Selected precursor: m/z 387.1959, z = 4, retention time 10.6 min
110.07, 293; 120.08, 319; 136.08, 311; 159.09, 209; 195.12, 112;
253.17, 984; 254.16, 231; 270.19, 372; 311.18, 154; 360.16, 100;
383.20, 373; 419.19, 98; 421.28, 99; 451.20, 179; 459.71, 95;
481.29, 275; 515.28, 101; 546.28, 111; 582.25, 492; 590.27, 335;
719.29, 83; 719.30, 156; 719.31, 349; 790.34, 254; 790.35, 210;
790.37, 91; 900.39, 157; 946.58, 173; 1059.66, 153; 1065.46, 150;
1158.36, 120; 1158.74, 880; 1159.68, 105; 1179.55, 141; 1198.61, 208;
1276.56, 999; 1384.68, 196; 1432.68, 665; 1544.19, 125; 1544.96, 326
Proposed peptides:
* LRPGGFQAHYRDE	high, 99%
Modified residues: none
Formula: C68H100N22O20
Bonds covered: 9 of 12
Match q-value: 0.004
Protein match: Sequestosome-1 (SQSTM1, Q13501)
Protein positions: 58-70
Taxon: Homo sapiens
Matched peaks: 110.07: immonium H, 120.08: immonium F, 136.08: immonium Y, 253.17: b2-NH3+, 254.16: RP internal, 270.19: b2+, 311.18: RPG internal, 360.16: y5++, 419.19: y3+, 451.20: y7-NH3++, 459.71: y7++, 481.29: b5+, 582.25: y4+, 590.27: y10++, 719.31: y5+, 790.35: y6+, 900.39: y7-H2O+, 1065.46: y8+, 1276.56: y11+, 1432.68: y12+

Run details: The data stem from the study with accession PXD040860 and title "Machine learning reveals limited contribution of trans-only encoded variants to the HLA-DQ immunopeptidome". Material from Homo sapiens was analysed. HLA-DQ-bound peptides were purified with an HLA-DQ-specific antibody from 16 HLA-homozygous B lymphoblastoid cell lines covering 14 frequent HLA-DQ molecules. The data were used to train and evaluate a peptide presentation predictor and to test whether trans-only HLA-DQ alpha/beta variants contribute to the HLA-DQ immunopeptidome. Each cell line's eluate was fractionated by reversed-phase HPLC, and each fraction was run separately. HLA-DQ affinity purification with SPVL3 antibody from cell pellets, acid elution, offline C18 RP-HPLC fractionation at pH 2 (2-min fractions), with iRT peptides added; nanoLC C18 gradient, TripleTOF 5600, positive mode IDA with CID. Sample details: run type: fraction series; strain: IHW09100; material: HLA-homozygous B lymphoblastoid cells; medium: RPMI with 15% fetal bovine serum and sodium pyruvate; extract: HLA-DQ-bound peptides (SPVL3 antibody affinity eluate); fraction: RP-HPLC fraction 17. A protease was not used on the sample before the peptides were measured. The mass spectrometer used for acquisition was TripleTOF 5600.